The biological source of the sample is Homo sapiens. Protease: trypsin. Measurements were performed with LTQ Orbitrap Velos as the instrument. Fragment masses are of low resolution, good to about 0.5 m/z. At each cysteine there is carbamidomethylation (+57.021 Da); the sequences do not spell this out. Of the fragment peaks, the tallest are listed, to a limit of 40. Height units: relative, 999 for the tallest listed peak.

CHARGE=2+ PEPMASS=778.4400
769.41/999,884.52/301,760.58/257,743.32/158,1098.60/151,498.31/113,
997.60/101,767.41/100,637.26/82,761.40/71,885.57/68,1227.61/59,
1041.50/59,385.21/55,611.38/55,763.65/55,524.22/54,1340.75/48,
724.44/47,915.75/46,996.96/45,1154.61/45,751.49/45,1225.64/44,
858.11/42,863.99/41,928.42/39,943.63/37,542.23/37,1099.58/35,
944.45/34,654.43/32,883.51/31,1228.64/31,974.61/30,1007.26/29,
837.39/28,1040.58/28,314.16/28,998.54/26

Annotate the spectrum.
precursor-H2O(2+) = 769.41; y_7 = 884.52; y_9 = 1098.60; y_4 = 498.31; y_8 = 997.60; y_7 isotope = 885.57; y_10 = 1227.61; b_9-NH3 = 1041.50; y_3 = 385.21; y_5 = 611.38; y_11 = 1340.75; y_6 = 724.44; b_10-NH3 = 1154.61; b_11-NH3 = 1225.64; b_8-NH3 = 928.42; b_5-NH3 = 542.23; y_9 isotope = 1099.58; b_6-H2O = 654.43; y_10 isotope = 1228.64; b_9-H2O = 1040.58; y_2 = 314.16; y_8 isotope = 998.54

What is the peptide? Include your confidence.
QSLETICLLLAYK[Label:2H(4)]
Chance of being right: 0.99